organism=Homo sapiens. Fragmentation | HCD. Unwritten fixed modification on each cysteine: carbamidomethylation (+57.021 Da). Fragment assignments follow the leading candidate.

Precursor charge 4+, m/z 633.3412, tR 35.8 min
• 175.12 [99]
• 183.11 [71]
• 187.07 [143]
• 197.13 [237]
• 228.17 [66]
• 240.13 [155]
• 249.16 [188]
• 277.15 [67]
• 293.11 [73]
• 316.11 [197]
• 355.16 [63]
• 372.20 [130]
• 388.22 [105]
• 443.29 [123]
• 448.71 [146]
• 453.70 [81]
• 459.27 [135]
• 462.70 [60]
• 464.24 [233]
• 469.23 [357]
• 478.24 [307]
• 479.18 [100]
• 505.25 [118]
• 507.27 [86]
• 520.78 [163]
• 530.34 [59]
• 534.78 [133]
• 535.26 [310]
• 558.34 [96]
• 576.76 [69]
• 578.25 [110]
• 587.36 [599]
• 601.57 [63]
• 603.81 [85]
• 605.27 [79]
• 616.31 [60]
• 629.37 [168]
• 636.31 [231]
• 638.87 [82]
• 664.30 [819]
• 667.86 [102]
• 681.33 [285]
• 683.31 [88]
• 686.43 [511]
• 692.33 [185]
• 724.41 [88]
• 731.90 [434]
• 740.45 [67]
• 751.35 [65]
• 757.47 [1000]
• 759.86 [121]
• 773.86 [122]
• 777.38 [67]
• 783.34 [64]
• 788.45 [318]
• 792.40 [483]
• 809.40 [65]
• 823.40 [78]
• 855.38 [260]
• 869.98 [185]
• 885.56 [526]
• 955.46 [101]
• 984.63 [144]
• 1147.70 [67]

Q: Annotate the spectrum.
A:
- 530.34: y4
- 587.36: y5
- 686.43: y6
- 757.47: y7
- 885.56: y8
- 443.29: y8++
- 984.63: y9
- 1147.70: y10
- 638.87: y11++
- 731.90: y13++
- 788.45: y14++
- 869.98: y15++
- 372.20: b3
- 535.26: b4
- 664.30: b5
- 792.40: b6
- 955.46: b7
- 478.24: b7++
- 534.78: b8++
- 692.33: b11++
- 773.86: b12++
- 823.40: b13++
- 740.45: y7-NH3
- 469.23: b7-H2O++
- 507.27: a4
- 636.31: a5
- 187.07: internal GE
- 228.17: internal VK
- 249.16: internal YL-CO
- 277.15: internal YL
- 293.11: internal YE
- 316.11: internal GEE
- 479.18: internal GEEY

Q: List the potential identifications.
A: {"RNTYEKYLGEEYVKAVGNLRK": "99%"}

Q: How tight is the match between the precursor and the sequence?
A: Referenced to the computed m/z of 633.3408, the error is +0.7 ppm.

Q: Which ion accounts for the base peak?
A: The ion observed at m/z 757.47 is y7. It represents the last 7 residues (AVGNLRK), charge 1+.